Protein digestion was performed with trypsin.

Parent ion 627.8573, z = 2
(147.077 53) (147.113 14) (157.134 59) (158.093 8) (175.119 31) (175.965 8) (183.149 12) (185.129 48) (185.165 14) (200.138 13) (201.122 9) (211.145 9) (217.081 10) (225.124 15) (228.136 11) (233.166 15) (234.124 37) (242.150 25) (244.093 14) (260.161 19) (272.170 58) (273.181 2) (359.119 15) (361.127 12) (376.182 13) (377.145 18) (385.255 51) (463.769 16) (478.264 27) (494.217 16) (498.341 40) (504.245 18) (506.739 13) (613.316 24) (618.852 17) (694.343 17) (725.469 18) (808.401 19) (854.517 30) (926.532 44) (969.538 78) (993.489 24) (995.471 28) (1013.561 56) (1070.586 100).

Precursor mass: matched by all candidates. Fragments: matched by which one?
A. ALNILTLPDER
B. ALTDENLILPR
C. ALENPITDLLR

Best fit: B
Totals of matched b and y ions: 3 for A, 9 for B and 3 for C.

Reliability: high, 99%
Annotated peaks: [(1070.586, "y9"), (969.538, "y8"), (157.134, "a2"), (272.170, "y2"), (385.255, "y3"), (185.129, "b2"), (498.341, "y4"), (175.119, "y1"), (854.517, "y7"), (725.469, "y6"), (618.852, "precursor-H2O²⁺"), (359.119, "int. DEN"), (244.093, "int. EN"), (200.138, "int. NL-CO"), (183.149, "int. LP-CO"), (228.136, "int. NL"), (217.081, "int. TD"), (211.145, "int. LP"), (158.093, "y1-NH3")]